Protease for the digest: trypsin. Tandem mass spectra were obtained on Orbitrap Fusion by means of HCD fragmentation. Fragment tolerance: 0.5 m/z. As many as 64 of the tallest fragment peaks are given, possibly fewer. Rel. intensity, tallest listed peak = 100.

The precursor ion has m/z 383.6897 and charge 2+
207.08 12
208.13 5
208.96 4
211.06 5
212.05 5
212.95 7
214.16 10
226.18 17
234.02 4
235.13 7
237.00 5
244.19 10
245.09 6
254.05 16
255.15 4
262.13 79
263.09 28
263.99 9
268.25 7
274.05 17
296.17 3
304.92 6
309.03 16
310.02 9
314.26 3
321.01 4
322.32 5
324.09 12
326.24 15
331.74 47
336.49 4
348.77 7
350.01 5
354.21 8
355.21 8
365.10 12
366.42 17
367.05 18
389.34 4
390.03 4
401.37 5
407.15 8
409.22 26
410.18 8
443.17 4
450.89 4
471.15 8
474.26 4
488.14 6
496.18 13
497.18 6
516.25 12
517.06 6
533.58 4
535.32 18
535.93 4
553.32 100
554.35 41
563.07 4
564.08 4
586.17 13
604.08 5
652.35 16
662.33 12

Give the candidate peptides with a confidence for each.
NVGSFDK
Match confidence: very strong, 98%

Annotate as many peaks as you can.
214.16,b2
244.19,y2-H2O
254.05,b3-NH3
262.13,y2
409.22,y3
410.18,y3 iso1
496.18,y4
497.18,y4 iso1
553.32,y5
554.35,y5 iso1
652.35,y6

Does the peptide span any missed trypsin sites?
Missed sites: 0.